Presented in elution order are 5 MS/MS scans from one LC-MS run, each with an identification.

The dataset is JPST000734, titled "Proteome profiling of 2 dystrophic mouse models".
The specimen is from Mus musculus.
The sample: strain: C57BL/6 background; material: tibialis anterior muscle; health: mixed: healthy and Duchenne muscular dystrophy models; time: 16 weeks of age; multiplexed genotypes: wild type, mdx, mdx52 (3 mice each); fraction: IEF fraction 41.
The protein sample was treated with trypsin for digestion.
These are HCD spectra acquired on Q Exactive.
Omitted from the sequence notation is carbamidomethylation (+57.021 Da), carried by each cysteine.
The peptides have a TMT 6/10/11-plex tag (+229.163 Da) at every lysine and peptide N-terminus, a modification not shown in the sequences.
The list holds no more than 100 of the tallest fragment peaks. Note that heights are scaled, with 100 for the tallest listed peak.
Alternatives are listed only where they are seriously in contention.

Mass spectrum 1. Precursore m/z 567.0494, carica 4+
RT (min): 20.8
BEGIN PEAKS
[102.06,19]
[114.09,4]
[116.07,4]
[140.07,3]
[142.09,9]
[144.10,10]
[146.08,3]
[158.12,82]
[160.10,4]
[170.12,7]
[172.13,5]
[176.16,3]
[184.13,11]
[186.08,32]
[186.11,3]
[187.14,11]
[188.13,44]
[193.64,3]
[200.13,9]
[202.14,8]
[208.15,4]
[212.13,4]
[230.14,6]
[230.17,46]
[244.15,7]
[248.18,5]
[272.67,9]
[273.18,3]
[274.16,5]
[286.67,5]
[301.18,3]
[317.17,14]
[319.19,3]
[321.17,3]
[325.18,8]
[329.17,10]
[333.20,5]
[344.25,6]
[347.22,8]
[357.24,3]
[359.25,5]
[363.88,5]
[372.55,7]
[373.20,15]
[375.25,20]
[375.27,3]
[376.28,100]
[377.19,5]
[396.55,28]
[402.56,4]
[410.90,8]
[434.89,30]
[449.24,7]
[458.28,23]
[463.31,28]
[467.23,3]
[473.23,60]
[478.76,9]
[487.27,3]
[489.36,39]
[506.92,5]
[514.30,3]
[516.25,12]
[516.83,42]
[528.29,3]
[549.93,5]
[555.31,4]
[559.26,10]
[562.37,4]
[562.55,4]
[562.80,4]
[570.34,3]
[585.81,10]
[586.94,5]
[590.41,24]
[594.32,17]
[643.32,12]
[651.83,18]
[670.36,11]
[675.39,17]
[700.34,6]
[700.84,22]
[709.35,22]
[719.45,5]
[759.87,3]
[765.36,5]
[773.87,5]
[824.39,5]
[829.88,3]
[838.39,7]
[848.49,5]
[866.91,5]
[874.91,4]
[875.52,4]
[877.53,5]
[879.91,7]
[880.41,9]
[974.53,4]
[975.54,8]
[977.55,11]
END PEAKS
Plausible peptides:
1) RGETSGRVDDN[Deamidated]EETIK, confident, 99%
Mods: deamidation on N11; Source protein: Adenylate kinase isoenzyme 1 (Ak1, Q9R0Y5)
Peak assignments: {"y1": 376.28, "y2": 489.36, "y3": 590.41, "y4": 719.45, "y5": 848.49, "b1^2": 193.64, "b3^2": 286.67, "b7^2": 487.27, "b7^3": 325.18, "b9^2": 594.32, "b9^3": 396.55, "b10^2": 651.83, "b10^3": 434.89, "b11^2": 709.35, "b11^3": 473.23, "b12^2": 773.87, "b12^3": 516.25, "b13^2": 838.39, "b13^3": 559.26, "y1-NH3": 359.25, "b3-NH3": 555.31, "b7-NH3^2": 478.76, "b8-NH3^2": 528.29, "b9-NH3^2": 585.81, "b10-NH3^2": 643.32, "b11-H2O^2": 700.34, "b11-NH3^2": 700.84, "b12-NH3^2": 765.36, "b13-NH3^2": 829.88, "b14-H2O^2": 879.91, "precursor-H2O^4": 562.55, "precursor-NH3^4": 562.80, "imm E": 102.06, "whole tag": 230.17, "b14-H2O^2 isotope": 880.41}

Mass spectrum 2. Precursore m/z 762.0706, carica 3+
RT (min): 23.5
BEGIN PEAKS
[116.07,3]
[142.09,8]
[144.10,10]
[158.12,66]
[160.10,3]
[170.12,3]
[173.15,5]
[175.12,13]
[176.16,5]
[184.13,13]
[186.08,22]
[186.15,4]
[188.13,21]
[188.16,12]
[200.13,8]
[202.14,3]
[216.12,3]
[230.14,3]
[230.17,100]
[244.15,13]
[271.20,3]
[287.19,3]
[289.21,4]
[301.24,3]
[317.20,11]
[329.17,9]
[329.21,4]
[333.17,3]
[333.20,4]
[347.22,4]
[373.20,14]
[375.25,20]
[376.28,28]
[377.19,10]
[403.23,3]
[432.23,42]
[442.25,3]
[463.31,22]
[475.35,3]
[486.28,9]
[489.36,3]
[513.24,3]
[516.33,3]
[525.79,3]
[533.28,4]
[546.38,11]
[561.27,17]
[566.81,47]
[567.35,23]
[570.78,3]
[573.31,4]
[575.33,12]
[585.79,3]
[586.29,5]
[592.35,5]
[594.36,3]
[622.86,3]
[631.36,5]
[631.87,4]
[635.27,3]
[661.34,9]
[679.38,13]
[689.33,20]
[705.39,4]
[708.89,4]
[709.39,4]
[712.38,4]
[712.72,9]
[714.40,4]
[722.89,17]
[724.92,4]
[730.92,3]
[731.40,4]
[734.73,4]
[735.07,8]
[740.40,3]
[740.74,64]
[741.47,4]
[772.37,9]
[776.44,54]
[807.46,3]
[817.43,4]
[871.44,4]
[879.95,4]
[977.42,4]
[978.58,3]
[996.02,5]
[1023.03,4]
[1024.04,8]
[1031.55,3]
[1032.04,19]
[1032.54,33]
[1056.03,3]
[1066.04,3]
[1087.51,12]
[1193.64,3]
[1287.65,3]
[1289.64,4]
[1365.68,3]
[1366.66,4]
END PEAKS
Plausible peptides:
1) SN[Deamidated]EQM[Oxidation]VSEKPSESK, confident, 99%
Mods: deamidation on N2 and oxidation on M5; Source protein: Calpastatin (Cast, P51125)
Peak assignments: {"y1": 376.28, "y2": 463.31, "y3": 592.35, "y4": 679.38, "y5": 776.44, "y6^2": 567.35, "y7^2": 631.87, "y9^2": 724.92, "b1": 317.20, "b2": 432.23, "b3": 561.27, "b4": 689.33, "y7-H2O^2": 622.86, "b5-CH4SO": 772.37, "b6-CH4SO": 871.44, "b8-CH4SO": 1087.51, "a1": 289.21, "a3": 533.28, "a4": 661.34, "precursor-CH4SO^3": 740.74, "whole tag": 230.17}

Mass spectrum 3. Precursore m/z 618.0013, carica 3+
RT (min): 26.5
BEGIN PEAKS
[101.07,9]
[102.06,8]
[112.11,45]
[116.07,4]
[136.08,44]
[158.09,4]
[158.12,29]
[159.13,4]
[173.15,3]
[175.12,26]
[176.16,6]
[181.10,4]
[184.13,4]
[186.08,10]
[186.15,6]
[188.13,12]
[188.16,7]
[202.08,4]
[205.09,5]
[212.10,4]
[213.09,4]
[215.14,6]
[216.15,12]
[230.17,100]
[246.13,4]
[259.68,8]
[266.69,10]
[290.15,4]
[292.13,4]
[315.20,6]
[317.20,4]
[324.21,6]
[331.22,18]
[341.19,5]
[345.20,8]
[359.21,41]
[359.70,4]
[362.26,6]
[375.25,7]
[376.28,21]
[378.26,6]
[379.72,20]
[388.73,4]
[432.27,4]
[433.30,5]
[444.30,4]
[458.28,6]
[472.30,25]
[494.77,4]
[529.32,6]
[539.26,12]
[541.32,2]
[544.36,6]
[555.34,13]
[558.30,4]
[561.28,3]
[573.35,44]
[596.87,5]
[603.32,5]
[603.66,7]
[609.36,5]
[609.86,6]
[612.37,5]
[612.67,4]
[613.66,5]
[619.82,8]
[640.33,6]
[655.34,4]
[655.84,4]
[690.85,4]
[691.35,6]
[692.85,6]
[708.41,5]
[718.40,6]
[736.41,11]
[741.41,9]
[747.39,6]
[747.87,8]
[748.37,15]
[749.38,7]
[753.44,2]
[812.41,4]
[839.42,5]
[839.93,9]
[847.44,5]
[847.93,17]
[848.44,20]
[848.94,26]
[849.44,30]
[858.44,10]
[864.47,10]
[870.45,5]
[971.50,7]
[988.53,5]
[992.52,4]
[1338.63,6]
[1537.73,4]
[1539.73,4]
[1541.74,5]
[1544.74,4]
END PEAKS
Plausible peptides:
1) ELTYQTEED[Dehydrated]RK, fairly confident, 90%
Mods: dehydration on D9
Peak assignments: {"y1": 376.28, "y2^2": 266.69, "y3^2": 315.20, "y4^2": 379.72, "y6": 988.53, "y6^2": 494.77, "y8^2": 640.33, "y9^2": 690.85, "y10^2": 747.39, "b1": 359.21, "b2": 472.30, "b3": 573.35, "b4": 736.41, "b5": 864.47, "y3-NH3": 612.37, "y4-NH3": 741.41, "y5-NH3": 870.45, "y6-NH3": 971.50, "b3-H2O": 555.34, "b4-H2O": 718.40, "b5-NH3": 847.44, "a1": 331.22, "a2": 444.30, "a4": 708.41, "imm Q": 101.07, "imm E": 102.06, "imm Y": 136.08, "whole tag": 230.17, "y9^2 isotope": 691.35}

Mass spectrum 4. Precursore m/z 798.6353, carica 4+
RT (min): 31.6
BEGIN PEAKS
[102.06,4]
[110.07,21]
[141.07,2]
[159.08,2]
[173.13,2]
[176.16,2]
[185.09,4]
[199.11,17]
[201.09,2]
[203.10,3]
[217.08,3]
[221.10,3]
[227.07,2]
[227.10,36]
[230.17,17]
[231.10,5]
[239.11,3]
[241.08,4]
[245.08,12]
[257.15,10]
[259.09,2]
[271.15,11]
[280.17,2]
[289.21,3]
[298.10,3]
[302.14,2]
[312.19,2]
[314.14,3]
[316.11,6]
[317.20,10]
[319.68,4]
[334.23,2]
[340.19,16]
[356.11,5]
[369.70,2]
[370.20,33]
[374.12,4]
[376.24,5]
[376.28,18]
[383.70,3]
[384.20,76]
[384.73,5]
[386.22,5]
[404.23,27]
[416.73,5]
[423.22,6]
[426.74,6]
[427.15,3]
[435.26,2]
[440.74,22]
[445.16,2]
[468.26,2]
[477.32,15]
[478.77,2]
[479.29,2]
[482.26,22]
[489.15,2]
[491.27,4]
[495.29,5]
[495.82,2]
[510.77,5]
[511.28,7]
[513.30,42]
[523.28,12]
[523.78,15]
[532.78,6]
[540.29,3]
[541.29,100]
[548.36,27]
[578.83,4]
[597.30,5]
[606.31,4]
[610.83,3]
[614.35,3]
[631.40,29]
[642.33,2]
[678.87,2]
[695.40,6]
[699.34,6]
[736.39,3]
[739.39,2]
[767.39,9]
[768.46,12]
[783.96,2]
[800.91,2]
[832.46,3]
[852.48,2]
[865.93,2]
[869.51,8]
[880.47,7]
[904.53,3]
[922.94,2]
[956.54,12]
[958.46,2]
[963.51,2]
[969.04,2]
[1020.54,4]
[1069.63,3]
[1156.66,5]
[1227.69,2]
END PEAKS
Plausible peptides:
1) SSHPELTTEADEEDEASLSTHM[Oxidation]ATK selected as M+1, confident, 99%
Mods: oxidation on M22; Source protein: Dystonin (Dst, Q91ZU6)
Peak assignments: {"y1": 376.28, "y2": 477.32, "y3": 548.36, "y4": 695.40, "y5": 832.46, "y5^2": 416.73, "y7": 1020.54, "y7^2": 510.77, "y9^2": 610.83, "b1": 317.20, "b2": 404.23, "b3": 541.29, "b3^2": 271.15, "b4^2": 319.68, "b5": 767.39, "b5^2": 384.20, "b6": 880.47, "b6^2": 440.74, "b7^2": 491.27, "b9^2": 606.31, "b11^2": 699.34, "y4-CH4SO": 631.40, "y5-CH4SO": 768.46, "y5-CH4SO^2": 384.73, "y6-CH4SO": 869.51, "y7-CH4SO": 956.54, "y7-CH4SO^2": 478.77, "y8-CH4SO": 1069.63, "y9-CH4SO": 1156.66, "y9-CH4SO^2": 578.83, "y10-CH4SO": 1227.69, "b2-H2O": 386.22, "b3-H2O": 523.28, "b7-H2O": 963.51, "b7-H2O^2": 482.26, "b8-H2O^2": 532.78, "b9-H2O^2": 597.30, "a1": 289.21, "a2": 376.24, "a3": 513.30, "a5": 739.39, "a6": 852.48, "int(AS-H2O)": 141.07, "int(AS)": 159.08, "int(TT-H2O)": 185.09, "int(PE-CO)": 199.11, "int(EA)": 201.09, "int(TT)": 203.10, "int(DE-CO)": 217.08, "int(TH-H2O)": 221.10, "int(DE-H2O)": 227.07, "int(PE)": 227.10, "int(TE)": 231.10, "int(TH)": 239.11, "int(EE-H2O)": 241.08, "int(DE)": 245.08, "int(EE)": 259.09, "int(EAD-H2O)": 298.10, "int(TEA)": 302.14, "int(EAD)": 316.11, "int(PEL)": 340.19, "int(DEE-H2O)": 356.11, "int(DEE)": 374.12, "int(EADE)": 445.16, "int(DEED)": 489.15, "imm E": 102.06, "imm H": 110.07, "whole tag": 230.17}

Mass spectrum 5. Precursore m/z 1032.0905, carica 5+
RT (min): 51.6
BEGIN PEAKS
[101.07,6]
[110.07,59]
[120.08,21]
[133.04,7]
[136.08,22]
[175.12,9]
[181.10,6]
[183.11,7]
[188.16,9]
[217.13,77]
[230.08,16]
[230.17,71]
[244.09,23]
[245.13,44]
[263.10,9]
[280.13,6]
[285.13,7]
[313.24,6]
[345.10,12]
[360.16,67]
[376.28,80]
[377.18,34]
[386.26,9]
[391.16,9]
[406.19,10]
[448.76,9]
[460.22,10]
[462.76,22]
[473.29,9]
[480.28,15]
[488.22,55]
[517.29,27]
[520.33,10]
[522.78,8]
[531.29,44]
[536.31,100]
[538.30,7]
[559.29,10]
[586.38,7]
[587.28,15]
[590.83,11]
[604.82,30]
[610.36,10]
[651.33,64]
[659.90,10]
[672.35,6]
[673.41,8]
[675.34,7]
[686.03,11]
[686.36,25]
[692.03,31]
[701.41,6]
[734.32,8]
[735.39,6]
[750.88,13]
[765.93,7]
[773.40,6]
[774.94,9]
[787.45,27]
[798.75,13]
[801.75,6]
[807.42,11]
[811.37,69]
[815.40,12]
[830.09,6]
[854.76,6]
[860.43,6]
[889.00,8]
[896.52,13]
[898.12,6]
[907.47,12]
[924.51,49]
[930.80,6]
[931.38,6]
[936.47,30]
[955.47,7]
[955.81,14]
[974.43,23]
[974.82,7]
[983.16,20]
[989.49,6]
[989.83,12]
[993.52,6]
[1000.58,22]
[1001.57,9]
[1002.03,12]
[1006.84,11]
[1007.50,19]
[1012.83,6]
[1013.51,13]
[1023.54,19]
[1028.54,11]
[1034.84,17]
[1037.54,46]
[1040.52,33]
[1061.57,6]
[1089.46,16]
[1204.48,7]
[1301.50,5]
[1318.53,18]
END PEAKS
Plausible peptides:
1) GVSLSNHHFYEESKPFTCLDGTATIPFDQVNDDYCDCK selected as M+2, fairly confident, 85%
2) GVSLSNHHFYEESKPFTCLDGTATIPFDQ[Deamidated]VNDDYCDCK selected as M+1, doubtful, 10%
Deamidation and a 13C precursor both add about 1 Da.
Mods: only the fixed ones; Source protein: Glucosidase 2 subunit beta (Prkcsh, O08795)
Peak assignments for the first candidate: {"y1": 376.28, "y2": 536.31, "y3": 651.33, "y4": 811.37, "y4^2": 406.19, "y5": 974.43, "y6": 1089.46, "y7": 1204.48, "y8": 1318.53, "b2": 386.26, "b3": 473.29, "b4": 586.38, "b5": 673.41, "b6": 787.45, "b7": 924.51, "b7^2": 462.76, "b8": 1061.57, "b8^2": 531.29, "b9^2": 604.82, "b10^2": 686.36, "b11^2": 750.88, "b12^2": 815.40, "b14^2": 1037.54, "b14^3": 692.03, "b16^3": 773.40, "b18^3": 860.43, "b19^3": 898.12, "b20^3": 936.47, "b21^3": 955.47, "b23^3": 1012.83, "y8-NH3": 1301.50, "b8-NH3^2": 522.78, "b14-H2O^2": 1028.54, "a7": 896.52, "int(PF-CO)": 217.13, "int(ND)": 230.08, "int(DQ)": 244.09, "int(PF)": 245.13, "int(FD)": 263.10, "int(HF)": 285.13, "int(NDD)": 345.10, "int(PFD)": 360.16, "int(FDQ)": 391.16, "int(PFDQ)": 488.22, "int(PFDQV)": 587.28, "int(PFTCLD)": 734.32, "imm Q": 101.07, "imm H": 110.07, "imm F": 120.08, "imm C(cam)": 133.04, "imm Y": 136.08, "whole tag": 230.17, "b21^3 isotope": 955.81}